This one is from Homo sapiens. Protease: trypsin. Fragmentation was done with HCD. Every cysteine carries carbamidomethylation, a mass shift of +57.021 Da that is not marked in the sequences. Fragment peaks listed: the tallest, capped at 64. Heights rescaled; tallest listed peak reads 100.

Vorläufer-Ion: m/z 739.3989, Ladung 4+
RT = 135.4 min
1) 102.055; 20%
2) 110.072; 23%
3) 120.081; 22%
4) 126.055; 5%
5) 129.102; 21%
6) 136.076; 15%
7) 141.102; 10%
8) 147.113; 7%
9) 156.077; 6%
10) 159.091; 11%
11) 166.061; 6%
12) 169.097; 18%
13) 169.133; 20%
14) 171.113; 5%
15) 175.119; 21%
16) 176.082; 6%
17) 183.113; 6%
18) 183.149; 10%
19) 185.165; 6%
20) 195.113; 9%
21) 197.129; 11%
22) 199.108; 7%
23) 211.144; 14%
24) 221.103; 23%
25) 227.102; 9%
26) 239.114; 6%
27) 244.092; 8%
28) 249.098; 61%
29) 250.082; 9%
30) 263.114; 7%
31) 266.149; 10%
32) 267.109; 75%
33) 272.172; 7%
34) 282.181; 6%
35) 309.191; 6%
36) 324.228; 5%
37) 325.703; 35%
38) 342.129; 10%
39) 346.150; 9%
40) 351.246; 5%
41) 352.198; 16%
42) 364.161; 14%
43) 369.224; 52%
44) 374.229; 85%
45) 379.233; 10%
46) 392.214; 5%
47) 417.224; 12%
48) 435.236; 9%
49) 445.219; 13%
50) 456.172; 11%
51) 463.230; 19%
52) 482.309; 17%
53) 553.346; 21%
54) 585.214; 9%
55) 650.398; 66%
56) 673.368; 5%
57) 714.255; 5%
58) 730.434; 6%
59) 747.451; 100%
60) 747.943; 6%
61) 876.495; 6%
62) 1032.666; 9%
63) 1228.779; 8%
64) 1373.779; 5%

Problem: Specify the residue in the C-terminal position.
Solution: R = arginine.

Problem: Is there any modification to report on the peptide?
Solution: Modifications to report: none.

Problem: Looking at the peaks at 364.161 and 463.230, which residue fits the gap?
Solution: The separation is 99.069, consistent with valine (V) at residue mass 99.068.

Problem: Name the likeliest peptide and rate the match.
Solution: EHPVPLLPIRQTLPEDNEEPPALPPR
Estimated probability: 99%
Lower-ranked matches: none

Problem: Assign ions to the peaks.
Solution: a1 at 102.055; immonium H at 110.072; internal-PA-CO at 141.102; internal-PA at 169.097; internal-PV-CO at 169.133; y1 at 175.119; internal-PL-CO at 183.149; internal-PP at 195.113; internal-PV at 197.129; internal-PE-CO at 199.108; internal-PL at 211.144; internal-PE at 227.102; a2 at 239.114; internal-NE at 244.092; b2-H2O at 249.098; internal-PPA at 266.149; b2 at 267.109; y2 at 272.172; internal-PAL at 282.181; internal-PLL at 324.228; y6²⁺ at 325.703; internal-PED at 342.129; b3-H2O at 346.150; y3-NH3 at 352.198; b3 at 364.161; y3 at 369.224; y7²⁺ at 374.229; internal-PPAL at 379.233; a4 at 435.236; b4-H2O at 445.219; internal-PEDN at 456.172; b4 at 463.230; y4 at 482.309; y5 at 553.346; internal-PEDNE at 585.214; y6 at 650.398; b6 at 673.368; internal-PEDNEE at 714.255; y7 at 747.451; b13²⁺ at 747.943; y8 at 876.495

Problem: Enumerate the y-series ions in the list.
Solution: y1, y2, y3, y4, y5, y6, y7 and y8.